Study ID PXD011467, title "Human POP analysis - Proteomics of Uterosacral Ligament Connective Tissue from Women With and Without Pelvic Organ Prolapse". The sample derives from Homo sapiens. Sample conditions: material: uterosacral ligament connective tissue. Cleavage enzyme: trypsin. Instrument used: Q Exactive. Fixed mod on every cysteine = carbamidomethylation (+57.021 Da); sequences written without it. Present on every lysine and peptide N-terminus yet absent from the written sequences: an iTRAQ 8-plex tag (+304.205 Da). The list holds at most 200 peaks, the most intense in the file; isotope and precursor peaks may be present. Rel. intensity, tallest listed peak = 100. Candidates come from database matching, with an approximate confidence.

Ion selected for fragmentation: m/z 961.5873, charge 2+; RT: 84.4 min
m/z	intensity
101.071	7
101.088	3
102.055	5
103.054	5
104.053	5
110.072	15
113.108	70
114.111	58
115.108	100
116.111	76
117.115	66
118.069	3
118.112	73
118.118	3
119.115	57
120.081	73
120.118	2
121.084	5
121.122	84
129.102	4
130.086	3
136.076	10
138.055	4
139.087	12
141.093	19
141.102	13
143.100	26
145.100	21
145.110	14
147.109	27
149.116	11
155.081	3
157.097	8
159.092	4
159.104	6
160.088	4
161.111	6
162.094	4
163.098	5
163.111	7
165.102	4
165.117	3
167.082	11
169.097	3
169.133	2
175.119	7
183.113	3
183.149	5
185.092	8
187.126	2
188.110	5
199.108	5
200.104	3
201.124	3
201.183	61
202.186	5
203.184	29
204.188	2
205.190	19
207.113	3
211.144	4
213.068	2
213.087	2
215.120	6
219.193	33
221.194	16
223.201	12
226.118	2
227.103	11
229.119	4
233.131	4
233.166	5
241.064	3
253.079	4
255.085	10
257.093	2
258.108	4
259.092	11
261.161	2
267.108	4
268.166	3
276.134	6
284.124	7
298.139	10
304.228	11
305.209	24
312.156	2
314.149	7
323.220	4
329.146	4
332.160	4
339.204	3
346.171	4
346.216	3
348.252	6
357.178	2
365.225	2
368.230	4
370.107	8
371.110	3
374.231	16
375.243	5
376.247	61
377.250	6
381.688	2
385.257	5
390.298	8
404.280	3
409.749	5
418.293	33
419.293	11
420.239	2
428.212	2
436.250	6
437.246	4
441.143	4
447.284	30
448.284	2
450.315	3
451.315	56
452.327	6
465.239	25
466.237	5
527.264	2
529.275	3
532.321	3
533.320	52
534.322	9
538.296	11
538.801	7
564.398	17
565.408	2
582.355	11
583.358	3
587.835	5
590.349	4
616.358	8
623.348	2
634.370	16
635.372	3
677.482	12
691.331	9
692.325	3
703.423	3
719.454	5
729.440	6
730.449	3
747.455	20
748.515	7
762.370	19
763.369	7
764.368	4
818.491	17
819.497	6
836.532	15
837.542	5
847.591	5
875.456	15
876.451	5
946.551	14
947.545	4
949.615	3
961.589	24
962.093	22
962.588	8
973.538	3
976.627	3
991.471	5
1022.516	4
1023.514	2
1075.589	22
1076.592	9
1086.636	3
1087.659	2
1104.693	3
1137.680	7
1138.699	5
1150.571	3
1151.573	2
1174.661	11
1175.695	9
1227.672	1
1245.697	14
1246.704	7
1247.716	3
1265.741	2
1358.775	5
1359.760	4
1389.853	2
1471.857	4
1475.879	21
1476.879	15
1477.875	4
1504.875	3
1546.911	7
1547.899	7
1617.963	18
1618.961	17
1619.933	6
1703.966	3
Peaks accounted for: 451.32 = y1 | 564.40 = y2 | 677.48 = y3 | 748.52 = y4 | 847.59 = y5 | 976.63 = y6 | 1104.69 = y7 | 1389.85 = y10 | 1504.88 = y11 | 418.29 = b1 | 533.32 = b2 | 634.37 = b3 | 747.46 = b4 | 818.49 = b5 | 946.55 = b6 | 1075.59 = b7 | 1174.66 = b8 | 1245.70 = b9 | 1358.78 = b10 | 1471.86 = b11 | 1087.66 = y7-NH3 | 616.36 = b3-H2O | 729.44 = b4-H2O | 1227.67 = b9-H2O | 390.30 = a1 | 719.45 = a4 | 961.59 = precursor++ | 329.15 = int AQE | 357.18 = int QEV | 428.21 = int AQEV | 101.07 = Imm-Q | 102.06 = Imm-E | 305.21 = cleaved tag | 113.11 = tag reporter | 114.11 = tag reporter | 115.11 = tag reporter | 116.11 = tag reporter | 117.12 = tag reporter | 118.11 = tag reporter | 118.12 = tag reporter | 119.12 = tag reporter | 120.12 = tag reporter | 121.12 = tag reporter | 419.29 = b1 iso1 | 534.32 = b2 iso1 | 635.37 = b3 iso1 | 730.45 = b4-H2O iso1 | 819.50 = b5 iso1 | 962.09 = precursor++ iso1 | 962.59 = precursor++ iso2 | 1076.59 = b7 iso1 | 1246.70 = b9 iso1 | 1247.72 = b9 iso2
Rank 1: LDTLAQEVALLK
Chance of being right: 99%
Mods: only the fixed ones
Chemical formula: C73[13C]14H152N20[15N]2O25
Monoisotopic mass: 1921.1709 Da
Share of listed intensity explained: 47%
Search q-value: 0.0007
Measured neutral mass: 1921.160 Da
Order not shown by the fragments: none